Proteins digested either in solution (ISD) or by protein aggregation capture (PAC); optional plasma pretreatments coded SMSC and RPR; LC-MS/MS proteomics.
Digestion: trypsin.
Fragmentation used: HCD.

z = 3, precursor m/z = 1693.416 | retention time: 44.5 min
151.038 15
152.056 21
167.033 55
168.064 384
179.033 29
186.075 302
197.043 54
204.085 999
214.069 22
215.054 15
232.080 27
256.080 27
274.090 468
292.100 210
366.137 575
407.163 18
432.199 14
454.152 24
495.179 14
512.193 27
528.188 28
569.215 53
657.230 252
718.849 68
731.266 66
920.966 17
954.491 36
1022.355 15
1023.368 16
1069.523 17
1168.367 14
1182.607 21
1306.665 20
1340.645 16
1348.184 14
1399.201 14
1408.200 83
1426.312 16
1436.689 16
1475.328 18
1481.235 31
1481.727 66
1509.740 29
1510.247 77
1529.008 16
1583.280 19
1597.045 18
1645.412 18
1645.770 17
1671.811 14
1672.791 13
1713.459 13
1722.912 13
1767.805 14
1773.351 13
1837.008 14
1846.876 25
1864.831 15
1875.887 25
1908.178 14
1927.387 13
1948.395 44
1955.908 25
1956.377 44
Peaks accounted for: nothing assigned
Likeliest peptide: unassigned